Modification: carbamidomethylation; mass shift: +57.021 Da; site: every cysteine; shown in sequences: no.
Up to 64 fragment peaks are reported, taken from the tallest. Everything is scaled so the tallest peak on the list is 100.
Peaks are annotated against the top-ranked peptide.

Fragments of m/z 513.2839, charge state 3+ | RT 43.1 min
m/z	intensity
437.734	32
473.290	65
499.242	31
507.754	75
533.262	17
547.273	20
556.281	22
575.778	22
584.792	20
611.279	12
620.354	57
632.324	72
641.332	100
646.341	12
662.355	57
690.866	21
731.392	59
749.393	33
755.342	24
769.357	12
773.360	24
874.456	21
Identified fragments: 473.290 y4 | 620.354 y5 | 773.360 y6 | 507.754 y9(2+) | 556.281 y10(2+) | 755.342 y6-H2O | 499.242 y9-NH3(2+) | 547.273 y10-H2O(2+)
Interpretation: LVLTPAAVEFLNAR plus an aluminium ion in place of three protons (+23.958 Da), site not determined
Est. probability: 0.40
Observed mass: 1536.830 Da

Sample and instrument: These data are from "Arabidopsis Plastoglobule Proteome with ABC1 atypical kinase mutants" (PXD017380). The sample material stems from Arabidopsis thaliana. Recorded for this sample: strain: Col-0; time: 2.5 weeks growth; medium: soil, 16 hour photoperiod. Protein digestion was performed with trypsin. Acquisition instrument: Q Exactive.